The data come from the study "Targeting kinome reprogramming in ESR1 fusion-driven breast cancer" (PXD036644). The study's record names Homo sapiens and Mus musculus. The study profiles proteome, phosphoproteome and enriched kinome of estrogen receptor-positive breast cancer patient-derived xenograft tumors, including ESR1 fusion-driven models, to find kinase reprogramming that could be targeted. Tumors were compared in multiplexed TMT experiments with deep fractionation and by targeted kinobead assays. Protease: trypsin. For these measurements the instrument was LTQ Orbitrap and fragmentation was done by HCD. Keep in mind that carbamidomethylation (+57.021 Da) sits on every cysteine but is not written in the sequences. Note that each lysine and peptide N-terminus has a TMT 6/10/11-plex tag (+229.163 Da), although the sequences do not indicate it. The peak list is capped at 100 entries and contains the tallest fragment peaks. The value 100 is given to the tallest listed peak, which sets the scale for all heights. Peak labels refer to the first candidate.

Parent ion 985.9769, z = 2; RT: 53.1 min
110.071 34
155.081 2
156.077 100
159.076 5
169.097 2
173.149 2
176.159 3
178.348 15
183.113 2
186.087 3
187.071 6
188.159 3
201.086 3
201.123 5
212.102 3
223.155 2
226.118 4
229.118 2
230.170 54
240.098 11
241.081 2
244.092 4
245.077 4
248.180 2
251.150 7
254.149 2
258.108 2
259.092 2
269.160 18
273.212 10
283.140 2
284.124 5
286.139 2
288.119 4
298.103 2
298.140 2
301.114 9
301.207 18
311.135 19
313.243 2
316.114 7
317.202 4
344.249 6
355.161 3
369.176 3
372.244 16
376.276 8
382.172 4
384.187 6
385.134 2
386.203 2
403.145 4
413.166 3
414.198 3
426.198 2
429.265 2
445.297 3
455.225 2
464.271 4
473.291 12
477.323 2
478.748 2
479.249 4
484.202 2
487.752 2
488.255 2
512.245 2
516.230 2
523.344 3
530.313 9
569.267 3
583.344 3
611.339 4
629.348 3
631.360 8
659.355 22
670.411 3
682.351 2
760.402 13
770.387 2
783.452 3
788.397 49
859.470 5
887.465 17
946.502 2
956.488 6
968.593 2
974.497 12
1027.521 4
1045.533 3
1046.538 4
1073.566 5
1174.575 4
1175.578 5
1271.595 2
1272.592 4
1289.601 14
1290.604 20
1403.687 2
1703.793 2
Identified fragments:
y1 +H 156.077
y2 +L 269.160
y3 +D 384.187
y4 +A 455.225
y5 +G 512.245
y6 +G 569.267
y7 +L 682.351
b1 +A 301.207
b2 +A 372.244
b3 +T 473.291
b4 +G 530.313
b5 +E 659.355
b6 +E 788.397
b7 +V 887.465
b8 +S 974.497
b9 +A 1045.533
b10 +E 1174.575
b11 +D 1289.601
y2-H2O 251.150
b6-H2O 770.387
b8-H2O 956.488
b9-H2O 1027.521
b11-H2O 1271.595
a1 273.212
a2 344.249
a3 445.297
a5 631.360
a6 760.402
a7 859.470
a8 946.502
int(TG) 159.076
int(GGA) 186.087
int(GE) 187.071
int(AE) 201.086
int(EV-CO) 201.123
int(EV) 229.118
int(EE-H2O) 241.081
int(GAD) 244.092
int(ED) 245.077
int(EE) 259.092
int(DLG) 286.139
int(TGE) 288.119
int(GEE-H2O) 298.103
int(GGAD) 301.114
int(GEE) 316.114
int(SAED) 403.145
imm(H) 110.071
cleaved tag 230.170
b9 13C 1046.538
b11 13C 1290.604
Best candidate: AATGEEVSAEDLGGADLH, confident
PTMs: only the fixed ones | Mass error: -2.0 ppm | Share of listed intensity explained: 76% | Bonds covered: 17 of 17 | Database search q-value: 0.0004 | Termini: one end was not made by the enzyme | Stretches of unproven order: none